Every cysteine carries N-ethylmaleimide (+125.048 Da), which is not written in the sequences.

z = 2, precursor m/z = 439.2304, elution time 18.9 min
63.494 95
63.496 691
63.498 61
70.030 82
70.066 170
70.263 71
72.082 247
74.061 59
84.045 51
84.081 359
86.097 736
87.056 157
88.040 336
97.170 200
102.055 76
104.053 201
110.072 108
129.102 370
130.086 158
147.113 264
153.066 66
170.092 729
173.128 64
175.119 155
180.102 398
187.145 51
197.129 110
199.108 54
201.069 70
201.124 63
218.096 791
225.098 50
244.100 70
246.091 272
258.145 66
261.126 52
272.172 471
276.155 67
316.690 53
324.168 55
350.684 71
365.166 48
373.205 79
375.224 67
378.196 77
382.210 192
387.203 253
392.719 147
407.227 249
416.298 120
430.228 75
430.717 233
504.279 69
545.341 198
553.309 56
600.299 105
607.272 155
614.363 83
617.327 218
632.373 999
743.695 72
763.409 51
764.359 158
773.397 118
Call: NMSEIRK
How sure: 0.99
Calculated mass: 876.4487 Da; Matched intensity: 46%; Stretches of unproven order: I5-R6
Marked peaks: 84.045 = immonium E-H2O | 84.081 = immonium K-NH3 | 86.097 = immonium L/I | 87.056 = a1 | 102.055 = immonium E | 104.053 = immonium M | 129.102 = y1-H2O | 130.086 = y1-NH3 | 147.113 = y1 | 218.096 = a2 | 246.091 = b2 | 316.690 = y5 2+ | 373.205 = y6-H2O 2+ | 382.210 = y6 2+ | 416.298 = y3 | 430.228 = precursor-H2O 2+ | 430.717 = precursor-NH3 2+ | 545.341 = y4 | 614.363 = y5-H2O | 632.373 = y5 | 763.409 = y6

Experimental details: Sample from Drosophila melanogaster. Conditions of this sample: strain: S2R+; material: cells; genotype: control knockdown (lacZ dsRNA). The digestion used trypsin. The spectra come from Q Exactive Plus, and fragmentation was by HCD.